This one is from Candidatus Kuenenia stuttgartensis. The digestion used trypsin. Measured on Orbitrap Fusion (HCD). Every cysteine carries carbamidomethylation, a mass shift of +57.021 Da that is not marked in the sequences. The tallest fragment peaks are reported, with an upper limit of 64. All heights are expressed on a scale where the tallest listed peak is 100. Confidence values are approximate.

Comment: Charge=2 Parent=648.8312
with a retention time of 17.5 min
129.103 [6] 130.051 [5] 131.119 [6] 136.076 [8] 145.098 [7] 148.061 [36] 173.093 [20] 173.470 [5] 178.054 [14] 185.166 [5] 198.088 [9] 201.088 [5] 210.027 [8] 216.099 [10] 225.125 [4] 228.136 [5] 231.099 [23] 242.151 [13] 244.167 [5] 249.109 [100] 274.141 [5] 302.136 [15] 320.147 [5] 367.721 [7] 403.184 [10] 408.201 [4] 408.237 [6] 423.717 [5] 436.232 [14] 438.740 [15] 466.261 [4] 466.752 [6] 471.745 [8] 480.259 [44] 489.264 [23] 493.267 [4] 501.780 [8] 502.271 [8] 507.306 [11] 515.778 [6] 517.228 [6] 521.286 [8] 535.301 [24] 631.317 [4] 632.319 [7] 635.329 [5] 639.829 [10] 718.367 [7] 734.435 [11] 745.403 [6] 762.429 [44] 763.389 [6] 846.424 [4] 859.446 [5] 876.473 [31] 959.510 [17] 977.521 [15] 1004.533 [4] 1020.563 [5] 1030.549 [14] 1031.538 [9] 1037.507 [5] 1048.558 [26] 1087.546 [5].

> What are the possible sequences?
LQGHVNINTATE
Match probability: 0.99
Could also be: none close

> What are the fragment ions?
249.109 -> y2, 480.259 -> b9-H2O²⁺, 762.429 -> b7, 148.061 -> y1, 876.473 -> b8, 1048.558 -> b10, 535.301 -> b5, 489.264 -> b9²⁺, 231.099 -> y2-H2O, 173.093 -> internal TA, 959.510 -> b9-H2O, 977.521 -> b9, 438.740 -> b8²⁺, 302.136 -> y3-H2O, 436.232 -> b4, 1030.549 -> b10-H2O, 242.151 -> b2, 734.435 -> a7, 507.306 -> a5, 403.184 -> y4-H2O, 639.829 -> precursor-H2O²⁺, 216.099 -> internal NT, 198.088 -> internal NT-H2O, 1031.538 -> b10-NH3, 632.319 -> b6-NH3, 145.098 -> internal TA-CO, 517.228 -> y5-H2O, 515.778 -> b10-H2O²⁺, 408.237 -> a4, 745.403 -> b7-NH3, 130.051 -> y1-H2O, 1020.563 -> a10, 859.446 -> b8-NH3, 228.136 -> internal NI, 274.141 -> internal TAT, 320.147 -> y3, 1037.507 -> y10-H2O, 225.125 -> b2-NH3, 408.201 -> internal GHVN